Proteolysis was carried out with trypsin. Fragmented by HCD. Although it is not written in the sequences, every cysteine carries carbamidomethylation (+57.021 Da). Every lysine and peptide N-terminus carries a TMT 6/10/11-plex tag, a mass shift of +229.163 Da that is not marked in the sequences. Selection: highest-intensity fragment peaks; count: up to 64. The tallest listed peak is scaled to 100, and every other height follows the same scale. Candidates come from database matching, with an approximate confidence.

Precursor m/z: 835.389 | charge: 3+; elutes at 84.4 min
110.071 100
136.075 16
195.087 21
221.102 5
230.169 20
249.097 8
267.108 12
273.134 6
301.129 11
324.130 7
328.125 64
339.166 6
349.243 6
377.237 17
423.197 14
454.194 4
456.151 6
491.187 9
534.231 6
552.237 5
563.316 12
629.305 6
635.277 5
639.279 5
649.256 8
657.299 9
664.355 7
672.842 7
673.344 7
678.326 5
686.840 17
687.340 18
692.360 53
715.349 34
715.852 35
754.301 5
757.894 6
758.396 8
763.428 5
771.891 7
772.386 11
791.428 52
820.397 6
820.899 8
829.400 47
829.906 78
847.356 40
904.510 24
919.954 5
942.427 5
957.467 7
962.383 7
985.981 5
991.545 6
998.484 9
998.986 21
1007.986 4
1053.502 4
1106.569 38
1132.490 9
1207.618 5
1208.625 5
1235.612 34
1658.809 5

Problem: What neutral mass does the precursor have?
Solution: From (m/z − 1.00728) × 3 we get 2503.145 Da.

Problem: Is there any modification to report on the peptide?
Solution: No, none.

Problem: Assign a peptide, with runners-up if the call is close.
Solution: FWEVISDEHGIDPTGTYHGD [very strong, 99%]

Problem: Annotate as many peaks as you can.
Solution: 110.071 immonium H | 829.906 b12^2 iso1 | 328.125 y3 | 692.360 b3 | 791.428 b4 | 829.400 b12^2 | 847.356 y8 | 1106.569 b7 | 715.852 b10^2 iso1 | 1235.612 b8 | 715.349 b10^2 | 904.510 b5 | 195.087 internal HG | 230.169 cleaved tag | 687.340 b9^2 iso1 | 377.237 b1 | 686.840 b9^2 | 136.075 immonium Y | 423.197 internal HGID | 267.108 internal EH | 563.316 b2 | 772.386 b11^2 iso1 | 301.129 internal YH | 491.187 y4 | 1132.490 y11 | 657.299 internal PTGTYH | 998.484 b16-H2O^2 | 249.097 internal EH-H2O | 649.256 y6 | 820.899 b12-H2O^2 iso1 | 962.383 y9 | 324.130 internal EHG | 771.891 b11^2 | 273.134 internal YH-CO | 820.397 b12-H2O^2 | 349.243 a1 | 991.545 b6 | 635.277 y12^2 | 763.428 a4 | 1208.625 a8 iso1 | 1207.618 a8

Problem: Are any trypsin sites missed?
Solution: No missed sites.

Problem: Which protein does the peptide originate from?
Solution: Tubulin beta-4A chain (TUBB4A, P04350, Homo sapiens), residues 20 to 39; number of other genes with the same peptide: 2.

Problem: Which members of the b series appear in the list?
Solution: b1, b2, b3, b4, b5, b6, b7, b8, b9, b10, b11 and b12.

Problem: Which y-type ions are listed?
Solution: y3, y4, y6, y8, y9, y11 and y12.